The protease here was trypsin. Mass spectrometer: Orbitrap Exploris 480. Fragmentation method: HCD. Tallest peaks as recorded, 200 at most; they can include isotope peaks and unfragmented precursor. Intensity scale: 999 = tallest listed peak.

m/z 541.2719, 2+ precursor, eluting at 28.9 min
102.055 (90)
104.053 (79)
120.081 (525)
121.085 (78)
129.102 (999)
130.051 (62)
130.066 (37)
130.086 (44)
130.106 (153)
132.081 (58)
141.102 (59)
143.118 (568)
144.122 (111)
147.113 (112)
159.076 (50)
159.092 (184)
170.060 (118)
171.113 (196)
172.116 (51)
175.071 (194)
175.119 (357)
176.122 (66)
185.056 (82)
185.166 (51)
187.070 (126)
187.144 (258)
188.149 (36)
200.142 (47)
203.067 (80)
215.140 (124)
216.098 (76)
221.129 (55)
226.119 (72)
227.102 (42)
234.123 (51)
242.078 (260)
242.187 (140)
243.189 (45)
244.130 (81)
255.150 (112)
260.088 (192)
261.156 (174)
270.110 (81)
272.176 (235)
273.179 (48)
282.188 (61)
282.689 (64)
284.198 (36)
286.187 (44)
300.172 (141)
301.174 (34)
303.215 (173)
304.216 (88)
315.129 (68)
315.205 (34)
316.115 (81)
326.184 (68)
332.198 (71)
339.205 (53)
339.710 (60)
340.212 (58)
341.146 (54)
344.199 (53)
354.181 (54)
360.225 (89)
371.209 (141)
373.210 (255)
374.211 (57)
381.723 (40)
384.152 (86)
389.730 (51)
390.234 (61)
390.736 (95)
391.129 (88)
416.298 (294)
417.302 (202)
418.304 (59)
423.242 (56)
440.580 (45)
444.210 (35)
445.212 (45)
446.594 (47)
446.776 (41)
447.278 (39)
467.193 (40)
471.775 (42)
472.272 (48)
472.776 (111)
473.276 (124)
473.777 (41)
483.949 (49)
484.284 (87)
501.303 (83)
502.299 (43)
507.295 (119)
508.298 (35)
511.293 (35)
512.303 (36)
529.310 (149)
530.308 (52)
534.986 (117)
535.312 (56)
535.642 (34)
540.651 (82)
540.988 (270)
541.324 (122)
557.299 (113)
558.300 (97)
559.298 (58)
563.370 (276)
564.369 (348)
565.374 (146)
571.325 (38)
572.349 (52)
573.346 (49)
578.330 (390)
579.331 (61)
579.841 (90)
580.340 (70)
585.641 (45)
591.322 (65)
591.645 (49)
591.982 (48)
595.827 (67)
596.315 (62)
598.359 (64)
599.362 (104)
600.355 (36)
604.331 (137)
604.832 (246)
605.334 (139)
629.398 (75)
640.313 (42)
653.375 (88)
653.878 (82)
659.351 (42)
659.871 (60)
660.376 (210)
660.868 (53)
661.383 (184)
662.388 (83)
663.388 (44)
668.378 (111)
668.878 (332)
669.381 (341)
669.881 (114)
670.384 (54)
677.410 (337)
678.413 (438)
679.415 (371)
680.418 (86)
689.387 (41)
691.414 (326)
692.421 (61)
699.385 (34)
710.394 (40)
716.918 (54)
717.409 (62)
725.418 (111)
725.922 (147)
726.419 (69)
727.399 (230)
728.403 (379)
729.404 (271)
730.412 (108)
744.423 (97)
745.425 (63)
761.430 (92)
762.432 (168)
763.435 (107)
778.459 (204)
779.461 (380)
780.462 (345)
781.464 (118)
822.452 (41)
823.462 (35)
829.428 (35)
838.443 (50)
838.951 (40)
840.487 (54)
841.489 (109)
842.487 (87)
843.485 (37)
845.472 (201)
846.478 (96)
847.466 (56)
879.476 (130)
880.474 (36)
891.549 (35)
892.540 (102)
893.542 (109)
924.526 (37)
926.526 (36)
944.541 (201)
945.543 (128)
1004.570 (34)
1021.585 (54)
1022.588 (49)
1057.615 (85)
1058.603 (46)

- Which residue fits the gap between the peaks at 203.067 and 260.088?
  A residue mass of 57.021, that of glycine (G), matches the observed gap of 57.021.

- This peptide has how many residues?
  It has 10 residues.

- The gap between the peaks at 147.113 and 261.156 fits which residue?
  The gap is 114.043, which matches asparagine (N), residue mass 114.043.

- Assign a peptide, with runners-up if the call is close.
  DSGMIAFVNK - confident

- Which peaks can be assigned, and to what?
  - Imm-M, 104.053
- Imm-F, 120.081
- Imm-F+i, 121.085
- y1-H2O, 129.102
- y1-NH3, 130.086
- y1, 147.113
- a2, 175.071
- b2-H2O, 185.056
- b2, 203.067
- b3-H2O, 242.078
- y2-NH3, 244.130
- b3, 260.088
- y2, 261.156
- y3, 360.225
- b4, 391.129
- y4, 507.295
- y4+i, 508.298
- y5, 578.330
- y5+i, 579.331
- y6, 691.414
- y6+i, 692.421
- y7, 822.452
- y7+i, 823.462
- y8, 879.476
- y8+i, 880.474
Probably co-isolated: GLLKGEELTNFIKR, charge 3, m/z 539.98; its peaks: b2 171.113, y1 175.119, b3 284.198, y2 303.215, y3 416.298, y4 563.370, b6 598.359, y5 677.410, b7 727.399, y6 778.459, b8 840.487